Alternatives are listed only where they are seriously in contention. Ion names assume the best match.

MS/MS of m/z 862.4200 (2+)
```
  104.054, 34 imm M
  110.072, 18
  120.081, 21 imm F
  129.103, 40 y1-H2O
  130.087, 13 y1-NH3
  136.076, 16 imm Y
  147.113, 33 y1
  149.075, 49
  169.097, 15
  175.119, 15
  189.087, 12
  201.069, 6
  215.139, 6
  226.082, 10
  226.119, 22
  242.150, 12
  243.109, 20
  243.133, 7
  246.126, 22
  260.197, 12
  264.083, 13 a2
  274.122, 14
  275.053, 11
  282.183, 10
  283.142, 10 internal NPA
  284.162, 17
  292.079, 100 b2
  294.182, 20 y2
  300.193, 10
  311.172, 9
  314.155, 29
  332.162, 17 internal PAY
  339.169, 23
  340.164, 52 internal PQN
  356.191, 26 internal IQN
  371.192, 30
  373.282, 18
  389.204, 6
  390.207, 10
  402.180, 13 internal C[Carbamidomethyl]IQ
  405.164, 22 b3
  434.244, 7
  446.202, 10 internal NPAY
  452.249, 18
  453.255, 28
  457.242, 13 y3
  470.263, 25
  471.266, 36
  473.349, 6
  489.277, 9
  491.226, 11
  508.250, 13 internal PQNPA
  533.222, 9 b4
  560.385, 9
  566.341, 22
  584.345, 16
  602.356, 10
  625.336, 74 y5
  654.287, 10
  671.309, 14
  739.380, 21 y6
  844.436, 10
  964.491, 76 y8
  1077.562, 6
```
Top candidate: MC[Carbamidomethyl]IQNLPQNPAYFK
Match probability: 99%
Other candidates: none in contention
PTMs: carbamidomethylation on C2 | Molecular formula: C77H118N20O21S2 | Mass error: +1.9 ppm | Matched intensity: 50% | Bond coverage: 9 of 13 | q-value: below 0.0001

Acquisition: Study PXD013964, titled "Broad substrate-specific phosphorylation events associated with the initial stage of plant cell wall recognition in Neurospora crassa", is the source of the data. The sample is from Neurospora crassa. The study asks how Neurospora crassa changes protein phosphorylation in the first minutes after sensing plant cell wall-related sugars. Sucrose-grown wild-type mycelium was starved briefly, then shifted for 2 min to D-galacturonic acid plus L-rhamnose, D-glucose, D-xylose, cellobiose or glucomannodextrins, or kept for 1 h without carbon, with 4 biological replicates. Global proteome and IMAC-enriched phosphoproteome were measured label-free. Sample conditions: strain: FGSC 2489; genotype: wild type; medium: Vogel's salts, pre-grown on 2% sucrose; treatment: cellobiose; dose: 0.5%; time: 2 minute. The enzyme used for digestion was trypsin. Measurements were performed with Q Exactive as the instrument.